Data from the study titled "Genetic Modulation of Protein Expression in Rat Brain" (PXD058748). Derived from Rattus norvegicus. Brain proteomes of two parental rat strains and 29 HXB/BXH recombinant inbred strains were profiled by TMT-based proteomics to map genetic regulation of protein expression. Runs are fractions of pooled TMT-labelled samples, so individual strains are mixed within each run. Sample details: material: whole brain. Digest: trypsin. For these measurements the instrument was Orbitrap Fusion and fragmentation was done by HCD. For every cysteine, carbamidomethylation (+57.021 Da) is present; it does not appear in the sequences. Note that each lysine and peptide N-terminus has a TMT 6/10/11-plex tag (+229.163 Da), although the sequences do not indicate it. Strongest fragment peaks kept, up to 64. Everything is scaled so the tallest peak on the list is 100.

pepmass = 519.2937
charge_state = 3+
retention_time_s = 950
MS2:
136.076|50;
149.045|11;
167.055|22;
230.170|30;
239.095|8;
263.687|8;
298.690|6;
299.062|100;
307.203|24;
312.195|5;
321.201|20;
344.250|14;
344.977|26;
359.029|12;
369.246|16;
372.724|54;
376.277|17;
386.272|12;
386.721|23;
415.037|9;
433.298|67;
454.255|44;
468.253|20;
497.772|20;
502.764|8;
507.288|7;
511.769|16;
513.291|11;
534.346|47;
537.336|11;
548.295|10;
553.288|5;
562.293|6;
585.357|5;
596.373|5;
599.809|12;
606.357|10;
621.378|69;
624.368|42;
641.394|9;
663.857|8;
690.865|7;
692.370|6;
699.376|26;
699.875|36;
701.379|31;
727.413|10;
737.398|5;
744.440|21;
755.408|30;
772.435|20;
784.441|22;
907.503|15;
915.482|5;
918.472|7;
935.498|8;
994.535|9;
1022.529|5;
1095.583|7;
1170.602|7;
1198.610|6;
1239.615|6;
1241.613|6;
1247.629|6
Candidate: RPASMYSTGK, 99%
Mods: only the fixed ones
Theoretical neutral mass: 1554.8594 Da
Precursor mass error: -0.1 ppm
Share of listed intensity explained: 52%
Protein: Tripartite motif-containing protein 2 (Trim2, D3ZQG6)
Location: 453-462
Protein's organism: Rattus norvegicus
Order not fixed by the main ion series: P2-S4
Fragment ions: 136.076 is Imm-Y, 230.170 is whole tag, 312.195 is b4-H2O²⁺, 321.201 is b4²⁺, 376.277 is y1, 386.272 is b1, 386.721 is b5²⁺, 433.298 is y2, 468.253 is b6²⁺, 502.764 is b7-H2O²⁺, 511.769 is b7²⁺, 513.291 is precursor-H2O³⁺, 534.346 is y3, 537.336 is b3-NH3, 553.288 is b8-H2O²⁺, 562.293 is b8²⁺, 621.378 is y4, 624.368 is b4-NH3, 641.394 is b4, 744.440 is a5, 755.408 is b5-NH3, 772.435 is b5, 784.441 is y5, 907.503 is a6, 915.482 is y6, 918.472 is b6-NH3, 935.498 is b6, 994.535 is a7, 1022.529 is b7, 1170.602 is y9